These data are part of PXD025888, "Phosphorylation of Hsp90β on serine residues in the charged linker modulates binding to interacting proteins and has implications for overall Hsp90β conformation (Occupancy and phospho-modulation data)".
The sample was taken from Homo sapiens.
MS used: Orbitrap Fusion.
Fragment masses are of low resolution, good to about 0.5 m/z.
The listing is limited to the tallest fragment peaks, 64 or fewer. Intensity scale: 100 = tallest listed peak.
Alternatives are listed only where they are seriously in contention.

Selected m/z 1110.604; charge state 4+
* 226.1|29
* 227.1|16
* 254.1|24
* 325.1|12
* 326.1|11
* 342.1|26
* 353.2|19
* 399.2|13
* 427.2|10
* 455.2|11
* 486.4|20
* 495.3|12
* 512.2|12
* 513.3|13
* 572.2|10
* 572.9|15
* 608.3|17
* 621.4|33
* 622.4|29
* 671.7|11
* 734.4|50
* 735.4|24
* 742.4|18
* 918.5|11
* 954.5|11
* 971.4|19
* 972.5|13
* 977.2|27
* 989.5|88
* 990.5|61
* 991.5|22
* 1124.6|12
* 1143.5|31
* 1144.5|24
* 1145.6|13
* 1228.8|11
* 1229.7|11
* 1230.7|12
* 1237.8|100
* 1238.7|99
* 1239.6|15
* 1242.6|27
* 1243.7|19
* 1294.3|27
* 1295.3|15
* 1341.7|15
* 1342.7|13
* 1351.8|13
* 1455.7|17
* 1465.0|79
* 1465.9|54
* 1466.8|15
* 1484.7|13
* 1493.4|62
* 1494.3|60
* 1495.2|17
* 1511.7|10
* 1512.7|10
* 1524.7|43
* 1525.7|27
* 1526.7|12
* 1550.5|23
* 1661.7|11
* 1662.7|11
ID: no confident match